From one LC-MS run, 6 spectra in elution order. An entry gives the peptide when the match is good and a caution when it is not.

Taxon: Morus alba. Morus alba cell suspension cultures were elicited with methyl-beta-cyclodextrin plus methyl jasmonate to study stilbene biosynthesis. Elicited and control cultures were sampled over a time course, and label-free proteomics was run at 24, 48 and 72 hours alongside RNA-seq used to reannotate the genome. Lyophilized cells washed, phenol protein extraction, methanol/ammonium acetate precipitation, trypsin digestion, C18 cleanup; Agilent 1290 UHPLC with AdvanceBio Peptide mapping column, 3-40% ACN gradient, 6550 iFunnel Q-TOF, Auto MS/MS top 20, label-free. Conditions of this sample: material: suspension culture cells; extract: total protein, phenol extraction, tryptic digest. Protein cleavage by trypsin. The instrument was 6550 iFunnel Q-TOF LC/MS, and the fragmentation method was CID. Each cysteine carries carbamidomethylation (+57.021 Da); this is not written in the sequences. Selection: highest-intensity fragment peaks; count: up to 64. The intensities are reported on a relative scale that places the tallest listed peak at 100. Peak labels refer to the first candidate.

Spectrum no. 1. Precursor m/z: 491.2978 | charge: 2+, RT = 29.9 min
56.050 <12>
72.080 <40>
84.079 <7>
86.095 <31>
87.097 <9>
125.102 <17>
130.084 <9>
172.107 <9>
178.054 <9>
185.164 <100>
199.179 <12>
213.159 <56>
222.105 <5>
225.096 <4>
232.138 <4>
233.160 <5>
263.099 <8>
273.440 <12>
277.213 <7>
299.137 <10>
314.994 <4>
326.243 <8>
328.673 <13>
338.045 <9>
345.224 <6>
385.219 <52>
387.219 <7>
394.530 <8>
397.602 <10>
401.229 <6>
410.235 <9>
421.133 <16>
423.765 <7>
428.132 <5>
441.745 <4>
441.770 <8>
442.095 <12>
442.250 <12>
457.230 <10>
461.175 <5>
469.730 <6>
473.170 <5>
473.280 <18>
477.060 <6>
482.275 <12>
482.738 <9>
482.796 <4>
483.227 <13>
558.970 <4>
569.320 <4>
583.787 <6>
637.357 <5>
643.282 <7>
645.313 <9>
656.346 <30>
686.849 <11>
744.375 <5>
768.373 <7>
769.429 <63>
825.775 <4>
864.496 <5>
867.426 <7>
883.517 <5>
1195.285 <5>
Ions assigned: immonium V = 72.080 | immonium L/I = 86.095 | a2 = 185.164 | b2 = 213.159 | internal SH = 225.096 | y2 = 232.138 | b3 = 326.243 | y6^2+ = 328.673 | y3 = 345.224 | y7^2+ = 385.219 | y8^2+ = 441.770 | y4 = 482.275 | y5 = 569.320 | b6 = 637.357 | y6 = 656.346 | y7 = 769.429 | y8-H2O = 864.496
Proposed sequence: VILSSHLGR
Confidence: high

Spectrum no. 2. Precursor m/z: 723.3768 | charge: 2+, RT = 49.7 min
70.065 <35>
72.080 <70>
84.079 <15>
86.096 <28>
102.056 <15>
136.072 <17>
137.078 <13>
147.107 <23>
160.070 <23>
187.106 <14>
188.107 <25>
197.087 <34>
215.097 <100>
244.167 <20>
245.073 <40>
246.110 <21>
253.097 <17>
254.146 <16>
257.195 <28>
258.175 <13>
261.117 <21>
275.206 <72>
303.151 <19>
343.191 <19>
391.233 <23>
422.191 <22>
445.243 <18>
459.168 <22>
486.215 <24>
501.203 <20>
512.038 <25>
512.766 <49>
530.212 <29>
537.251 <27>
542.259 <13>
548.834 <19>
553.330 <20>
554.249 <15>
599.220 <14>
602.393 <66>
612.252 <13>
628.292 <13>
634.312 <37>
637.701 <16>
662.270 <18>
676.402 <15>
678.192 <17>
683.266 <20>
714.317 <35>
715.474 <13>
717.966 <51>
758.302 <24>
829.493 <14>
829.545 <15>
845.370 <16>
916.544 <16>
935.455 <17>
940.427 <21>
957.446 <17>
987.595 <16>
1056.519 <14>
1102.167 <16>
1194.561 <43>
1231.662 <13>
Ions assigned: immonium V = 72.080 | immonium K-NH3 = 84.079 | immonium L/I = 86.096 | immonium E = 102.056 | a2 = 187.106 | y2 = 275.206 | b4 = 459.168 | b5 = 530.212 | b6-H2O = 599.220 | y5 = 602.393 | y6 = 715.474 | y8 = 916.544 | b9-NH3 = 940.427 | b9 = 957.446 | y9 = 987.595 | b10 = 1056.519 | y11 = 1231.662
Proposed sequence: (+27.99)-SVEDASNLIVDKK
Confidence: fairly high

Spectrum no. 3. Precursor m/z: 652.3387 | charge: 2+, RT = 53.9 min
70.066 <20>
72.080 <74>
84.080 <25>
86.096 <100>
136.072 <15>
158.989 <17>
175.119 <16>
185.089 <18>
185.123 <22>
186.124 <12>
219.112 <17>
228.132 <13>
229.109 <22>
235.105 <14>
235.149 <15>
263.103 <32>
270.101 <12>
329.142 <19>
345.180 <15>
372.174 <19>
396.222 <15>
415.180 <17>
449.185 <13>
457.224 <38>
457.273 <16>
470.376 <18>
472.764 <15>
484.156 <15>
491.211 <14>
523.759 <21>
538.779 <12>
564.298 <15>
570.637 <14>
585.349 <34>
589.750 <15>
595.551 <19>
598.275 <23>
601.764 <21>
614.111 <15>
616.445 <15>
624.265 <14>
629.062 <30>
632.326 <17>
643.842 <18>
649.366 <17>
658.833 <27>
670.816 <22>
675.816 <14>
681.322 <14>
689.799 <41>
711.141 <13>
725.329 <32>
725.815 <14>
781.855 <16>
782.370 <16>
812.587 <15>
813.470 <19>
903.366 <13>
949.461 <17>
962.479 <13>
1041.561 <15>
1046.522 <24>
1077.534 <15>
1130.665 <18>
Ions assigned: no assignments
Proposed sequence: no confident match

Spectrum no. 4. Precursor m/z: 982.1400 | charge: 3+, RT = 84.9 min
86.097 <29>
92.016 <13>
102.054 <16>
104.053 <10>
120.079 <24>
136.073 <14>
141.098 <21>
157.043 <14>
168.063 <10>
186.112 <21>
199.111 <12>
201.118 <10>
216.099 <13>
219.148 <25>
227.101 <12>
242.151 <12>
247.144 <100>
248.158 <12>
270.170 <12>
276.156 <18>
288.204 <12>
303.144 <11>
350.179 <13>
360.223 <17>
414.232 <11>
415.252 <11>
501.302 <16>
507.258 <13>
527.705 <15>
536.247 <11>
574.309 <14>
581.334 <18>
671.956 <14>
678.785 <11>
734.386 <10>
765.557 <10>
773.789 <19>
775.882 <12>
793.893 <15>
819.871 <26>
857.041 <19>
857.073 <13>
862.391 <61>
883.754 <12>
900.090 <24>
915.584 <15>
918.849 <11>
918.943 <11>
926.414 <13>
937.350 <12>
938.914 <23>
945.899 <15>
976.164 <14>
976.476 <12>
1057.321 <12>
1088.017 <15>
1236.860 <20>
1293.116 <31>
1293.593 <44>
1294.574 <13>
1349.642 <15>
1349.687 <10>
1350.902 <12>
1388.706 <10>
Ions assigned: no assignments
Proposed sequence: unassigned

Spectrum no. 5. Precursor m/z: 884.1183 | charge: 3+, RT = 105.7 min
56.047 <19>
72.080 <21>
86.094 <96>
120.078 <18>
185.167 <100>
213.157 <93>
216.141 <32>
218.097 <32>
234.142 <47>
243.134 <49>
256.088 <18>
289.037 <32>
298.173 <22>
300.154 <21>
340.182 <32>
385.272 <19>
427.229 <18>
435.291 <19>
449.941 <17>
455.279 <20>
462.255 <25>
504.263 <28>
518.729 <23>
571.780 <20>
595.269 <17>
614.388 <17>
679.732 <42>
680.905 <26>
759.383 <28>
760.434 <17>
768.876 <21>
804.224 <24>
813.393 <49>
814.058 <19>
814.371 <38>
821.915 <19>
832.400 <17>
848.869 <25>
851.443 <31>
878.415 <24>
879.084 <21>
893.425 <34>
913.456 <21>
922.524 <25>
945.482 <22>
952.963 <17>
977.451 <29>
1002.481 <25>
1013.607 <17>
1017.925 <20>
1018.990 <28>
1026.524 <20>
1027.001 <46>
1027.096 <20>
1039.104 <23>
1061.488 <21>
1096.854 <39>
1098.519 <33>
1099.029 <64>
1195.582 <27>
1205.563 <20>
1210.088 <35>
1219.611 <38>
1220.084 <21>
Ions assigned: no assignments
Proposed sequence: none found

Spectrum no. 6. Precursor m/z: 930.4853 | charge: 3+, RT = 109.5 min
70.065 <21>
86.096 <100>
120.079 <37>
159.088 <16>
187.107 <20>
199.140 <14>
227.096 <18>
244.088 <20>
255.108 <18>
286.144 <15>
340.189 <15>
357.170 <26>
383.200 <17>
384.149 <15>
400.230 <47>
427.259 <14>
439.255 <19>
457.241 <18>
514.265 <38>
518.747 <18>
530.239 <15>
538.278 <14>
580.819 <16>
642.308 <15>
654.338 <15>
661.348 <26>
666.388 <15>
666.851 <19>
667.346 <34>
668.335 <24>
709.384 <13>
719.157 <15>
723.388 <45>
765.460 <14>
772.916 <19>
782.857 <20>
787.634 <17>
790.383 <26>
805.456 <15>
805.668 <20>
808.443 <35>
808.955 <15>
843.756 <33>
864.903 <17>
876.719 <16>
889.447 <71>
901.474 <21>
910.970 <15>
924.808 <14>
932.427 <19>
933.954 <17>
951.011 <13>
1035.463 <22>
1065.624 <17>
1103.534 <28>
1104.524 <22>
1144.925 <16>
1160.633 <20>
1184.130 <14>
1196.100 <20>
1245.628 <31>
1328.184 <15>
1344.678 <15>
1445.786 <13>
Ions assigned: no assignments
Proposed sequence: none found